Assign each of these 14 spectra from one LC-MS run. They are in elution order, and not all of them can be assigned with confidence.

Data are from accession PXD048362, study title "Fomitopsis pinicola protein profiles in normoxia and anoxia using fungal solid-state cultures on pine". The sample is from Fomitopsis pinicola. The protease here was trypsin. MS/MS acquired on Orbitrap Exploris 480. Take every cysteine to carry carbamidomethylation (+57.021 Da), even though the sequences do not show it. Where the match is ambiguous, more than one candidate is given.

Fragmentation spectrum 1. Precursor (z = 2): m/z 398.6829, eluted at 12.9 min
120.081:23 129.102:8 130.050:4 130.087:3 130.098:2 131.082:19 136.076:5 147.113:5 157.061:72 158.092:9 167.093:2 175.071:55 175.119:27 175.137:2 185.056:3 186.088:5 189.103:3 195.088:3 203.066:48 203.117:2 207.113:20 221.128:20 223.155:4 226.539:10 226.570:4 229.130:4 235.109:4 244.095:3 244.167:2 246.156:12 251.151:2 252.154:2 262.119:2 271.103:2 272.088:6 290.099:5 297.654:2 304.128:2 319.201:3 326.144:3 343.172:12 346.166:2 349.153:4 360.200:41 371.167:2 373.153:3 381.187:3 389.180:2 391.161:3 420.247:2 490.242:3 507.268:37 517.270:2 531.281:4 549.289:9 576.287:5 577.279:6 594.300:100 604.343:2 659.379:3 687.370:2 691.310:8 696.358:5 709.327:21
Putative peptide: SDSFNAR (0.99)
Calculated mass: 795.3511 Da
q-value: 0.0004
Order taken from the database: none
Annotation: y(5) = 594.300; a(2) = 175.071; b(2) = 203.066; y(3) = 360.200; y(4) = 507.268; y(1) = 175.119; Imm-F = 120.081; y(6) = 709.327; int SF-CO = 207.113; y(3)-NH3 = 343.172; y(2) = 246.156; y(1)-NH3 = 158.092; y(6)-H2O = 691.310; b(3)-H2O = 272.088; y(5)-NH3 = 577.279; y(5)-H2O = 576.287; int NA = 186.088; b(3) = 290.099; int SF = 235.109; y(2)-NH3 = 229.130; int SFN = 349.153; b(2)-H2O = 185.056; y(4)-NH3 = 490.242; int FN = 262.119; y(6)-H2O++ = 346.166; y(5)++ = 297.654

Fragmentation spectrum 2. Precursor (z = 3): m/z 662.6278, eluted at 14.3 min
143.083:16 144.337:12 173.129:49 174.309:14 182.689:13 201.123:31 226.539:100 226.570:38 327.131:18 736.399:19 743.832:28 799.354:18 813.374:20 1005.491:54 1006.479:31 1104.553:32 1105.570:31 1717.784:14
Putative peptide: AADNQGEEETKTADYSTR (0.60)
Annotation: y(13)++ = 743.832; y(7) = 813.374; y(14)-NH3++ = 799.354; b(2) = 143.083

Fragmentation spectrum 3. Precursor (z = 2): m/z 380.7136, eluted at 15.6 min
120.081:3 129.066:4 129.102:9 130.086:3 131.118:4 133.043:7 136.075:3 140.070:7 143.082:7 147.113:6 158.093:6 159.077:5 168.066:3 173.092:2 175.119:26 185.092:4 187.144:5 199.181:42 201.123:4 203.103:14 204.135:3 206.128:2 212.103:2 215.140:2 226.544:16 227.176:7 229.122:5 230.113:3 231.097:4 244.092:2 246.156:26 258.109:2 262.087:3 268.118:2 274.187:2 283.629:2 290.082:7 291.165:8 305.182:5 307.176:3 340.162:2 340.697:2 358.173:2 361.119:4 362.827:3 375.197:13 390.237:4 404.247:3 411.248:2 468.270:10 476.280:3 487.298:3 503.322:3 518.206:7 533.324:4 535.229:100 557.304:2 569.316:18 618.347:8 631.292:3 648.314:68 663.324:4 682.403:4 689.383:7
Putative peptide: AADLVSGK (0.90)
Calculated mass: 759.4127 Da
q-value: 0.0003
Order taken from the database: none
Annotation: y(1)-H2O = 129.102; y(3) = 291.165; y(6) = 618.347; b(2) = 143.082; y(7) = 689.383; y(1) = 147.113; y(4) = 390.237; y(1)-NH3 = 130.086; y(5) = 503.322; a(3) = 230.113; y(2) = 204.135; b(3) = 258.109; b(6) = 557.304

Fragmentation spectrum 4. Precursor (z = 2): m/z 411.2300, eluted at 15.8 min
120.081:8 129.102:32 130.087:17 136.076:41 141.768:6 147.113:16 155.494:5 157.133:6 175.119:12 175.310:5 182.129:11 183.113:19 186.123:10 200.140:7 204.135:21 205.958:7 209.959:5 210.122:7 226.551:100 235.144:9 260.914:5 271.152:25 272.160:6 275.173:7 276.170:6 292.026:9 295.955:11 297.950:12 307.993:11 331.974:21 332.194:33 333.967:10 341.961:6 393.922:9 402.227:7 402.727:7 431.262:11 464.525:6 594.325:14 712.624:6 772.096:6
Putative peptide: QVYVGAGK (0.99)
Calculated mass: 820.4443 Da
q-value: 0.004
Order taken from the database: Q1-V2
Annotation: Imm-Y = 136.076; y(4) = 332.194; y(1)-H2O = 129.102; y(2) = 204.135; y(1)-NH3 = 130.087; y(1) = 147.113; y(6) = 594.325; y(5) = 431.262; y(2)-H2O = 186.123; a(2) = 200.140; precursor-H2O++ = 402.227; y(3) = 275.173; b(2)-H2O = 210.122

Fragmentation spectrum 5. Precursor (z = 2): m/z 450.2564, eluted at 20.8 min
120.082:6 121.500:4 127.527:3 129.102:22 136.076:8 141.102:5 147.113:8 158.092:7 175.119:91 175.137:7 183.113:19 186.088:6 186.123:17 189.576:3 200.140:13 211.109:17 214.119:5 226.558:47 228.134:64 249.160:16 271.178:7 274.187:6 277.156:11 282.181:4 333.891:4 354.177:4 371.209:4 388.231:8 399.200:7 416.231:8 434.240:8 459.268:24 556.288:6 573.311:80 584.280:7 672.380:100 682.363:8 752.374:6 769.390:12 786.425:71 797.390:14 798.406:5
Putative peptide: INVNANVR (0.99)
Calculated mass: 898.4985 Da
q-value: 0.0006
Order taken from the database: none
Annotation: y(6) = 672.380; y(1) = 175.119; y(5) = 573.311; y(7) = 786.425; b(2) = 228.134; y(4) = 459.268; int NV-CO = 186.123; b(2)-NH3 = 211.109; a(2) = 200.140; y(7)-NH3 = 769.390; y(3) = 388.231; int NVNA = 399.200; y(1)-NH3 = 158.092; int NA = 186.088; y(5)-NH3 = 556.288; y(2) = 274.187; int NV = 214.119; y(3)-NH3 = 371.209

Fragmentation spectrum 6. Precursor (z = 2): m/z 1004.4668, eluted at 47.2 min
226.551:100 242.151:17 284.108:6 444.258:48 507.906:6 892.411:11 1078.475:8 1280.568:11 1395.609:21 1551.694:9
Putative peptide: LQSQGVDTTADGEFDPATR (0.90)
Calculated mass: 2006.9181 Da
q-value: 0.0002
Order taken from the database: L1-Q2, S3-Q4, G5-V6, A10-D11, G12-D15, P16-R19
Annotation: y(4) = 444.258; y(13) = 1395.609; b(2) = 242.151; y(8) = 892.411; y(12) = 1280.568; y(15) = 1551.694; y(10) = 1078.475

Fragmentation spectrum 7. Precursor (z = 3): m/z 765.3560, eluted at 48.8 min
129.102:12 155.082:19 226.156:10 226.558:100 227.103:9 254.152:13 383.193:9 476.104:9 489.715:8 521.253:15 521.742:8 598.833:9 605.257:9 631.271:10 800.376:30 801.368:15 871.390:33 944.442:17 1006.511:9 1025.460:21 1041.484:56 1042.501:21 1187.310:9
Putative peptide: FTHWNNAPGVEPGSPEYYTK (0.90)
Calculated mass: 2293.0440 Da
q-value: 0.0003
Order taken from the database: F1-A7, P8-G9, V10-E11, G13-S14, P15-K20
Annotation: y(9) = 1041.484; b(7) = 871.390; y(6) = 800.376; b(9) = 1025.460; y(8) = 944.442; y(9)++ = 521.253; int PGV = 254.152; y(1)-H2O = 129.102; int PGSPEY = 631.271; int PGVE = 383.193

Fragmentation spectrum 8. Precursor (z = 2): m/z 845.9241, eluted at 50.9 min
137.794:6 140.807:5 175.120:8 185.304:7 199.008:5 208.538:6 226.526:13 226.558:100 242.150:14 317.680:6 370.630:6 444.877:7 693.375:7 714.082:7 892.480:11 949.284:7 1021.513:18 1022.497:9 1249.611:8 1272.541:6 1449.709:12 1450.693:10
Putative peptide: IQEAEVEAQATAFQR (0.90)
Calculated mass: 1689.8322 Da
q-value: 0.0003
Order taken from the database: I1-Q2, E3-A4, E5-V6, A8-Q9, A10-Q14
Annotation: y(9) = 1021.513; b(2) = 242.150; y(13) = 1449.709; y(8) = 892.480; y(1) = 175.120; y(11) = 1249.611; y(6) = 693.375

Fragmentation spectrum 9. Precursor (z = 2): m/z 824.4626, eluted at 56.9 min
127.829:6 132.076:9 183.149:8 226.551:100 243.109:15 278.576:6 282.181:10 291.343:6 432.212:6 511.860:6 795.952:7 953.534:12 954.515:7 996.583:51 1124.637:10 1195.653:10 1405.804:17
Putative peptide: NQPIAQPLPSALATAR (0.60)
Annotation: y(10) = 996.583; y(14) = 1405.804; b(2) = 243.109; int PIA = 282.181; y(11) = 1124.637

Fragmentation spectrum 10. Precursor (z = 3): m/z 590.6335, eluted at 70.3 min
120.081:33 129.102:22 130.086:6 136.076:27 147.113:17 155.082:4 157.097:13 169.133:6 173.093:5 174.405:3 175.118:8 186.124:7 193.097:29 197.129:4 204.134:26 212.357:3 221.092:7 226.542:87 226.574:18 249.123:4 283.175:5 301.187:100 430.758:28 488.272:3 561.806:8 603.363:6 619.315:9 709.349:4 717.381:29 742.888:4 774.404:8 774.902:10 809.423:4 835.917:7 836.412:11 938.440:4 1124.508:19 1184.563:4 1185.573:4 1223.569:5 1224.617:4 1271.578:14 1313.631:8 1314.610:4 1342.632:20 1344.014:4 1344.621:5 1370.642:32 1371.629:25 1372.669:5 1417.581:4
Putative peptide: VGENYRIEFDFVPGK (0.99)
Calculated mass: 1768.8784 Da
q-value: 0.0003
Order taken from the database: N4-E8, F9-D10
Annotation: y(3) = 301.187; Imm-F = 120.081; b(11) = 1370.642; Imm-Y = 136.076; y(2) = 204.134; a(2) = 129.102; y(1) = 147.113; b(2) = 157.097; y(14)++ iso1 = 836.412; y(14)++ = 835.917; y(2)-H2O = 186.124; y(1)-NH3 = 130.086; int VP-CO = 169.133; b(10) = 1223.569; y(3)-H2O = 283.175; int VP = 197.129; y(12)++ = 742.888; int PG = 155.082; y(7) = 809.423

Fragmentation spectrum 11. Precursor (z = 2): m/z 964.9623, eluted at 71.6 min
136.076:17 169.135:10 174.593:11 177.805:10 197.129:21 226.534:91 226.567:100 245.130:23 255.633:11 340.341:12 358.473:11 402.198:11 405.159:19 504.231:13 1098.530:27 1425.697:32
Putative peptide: VPFCPMVGSEVYSTEVK (0.60)
Annotation: y(13) = 1425.697; y(10) = 1098.530; b(2) = 197.129; int PFC = 405.159; Imm-Y = 136.076; b(4) = 504.231; a(2) = 169.135

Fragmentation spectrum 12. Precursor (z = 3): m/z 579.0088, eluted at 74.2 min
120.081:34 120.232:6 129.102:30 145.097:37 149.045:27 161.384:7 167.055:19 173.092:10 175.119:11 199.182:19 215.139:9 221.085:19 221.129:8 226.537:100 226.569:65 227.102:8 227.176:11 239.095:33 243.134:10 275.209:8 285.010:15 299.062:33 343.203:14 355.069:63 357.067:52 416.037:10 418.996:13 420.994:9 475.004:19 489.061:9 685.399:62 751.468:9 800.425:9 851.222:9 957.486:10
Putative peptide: AKLPELVLADPSNLVR (0.90)
Calculated mass: 1734.0040 Da
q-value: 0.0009
Order taken from the database: A1-V7, L8-A9, P11-V15
Annotation: y(6) = 685.399; y(6)++ = 343.203; y(1) = 175.119; y(7) = 800.425; b(7) = 751.468

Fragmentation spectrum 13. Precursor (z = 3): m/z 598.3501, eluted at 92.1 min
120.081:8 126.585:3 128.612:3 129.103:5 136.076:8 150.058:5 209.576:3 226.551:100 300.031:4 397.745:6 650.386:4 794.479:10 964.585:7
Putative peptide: YWLGLPVGLPDLPKPK (0.60)
Annotation: y(7) = 794.479; Imm-Y = 136.076; y(9) = 964.585; y(7)++ = 397.745; y(1)-H2O = 129.103

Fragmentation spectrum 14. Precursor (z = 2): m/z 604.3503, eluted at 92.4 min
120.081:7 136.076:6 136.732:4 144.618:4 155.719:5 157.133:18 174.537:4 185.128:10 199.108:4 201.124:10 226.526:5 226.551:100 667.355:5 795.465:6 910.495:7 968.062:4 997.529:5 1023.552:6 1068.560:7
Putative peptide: LALDSLFSTLK (0.90)
Calculated mass: 1206.6860 Da
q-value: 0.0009
Order taken from the database: L1-A2, S5-K11
Annotation: a(2) = 157.133; b(2) = 185.128; Imm-F = 120.081; y(8) = 910.495; y(9) = 1023.552; y(7) = 795.465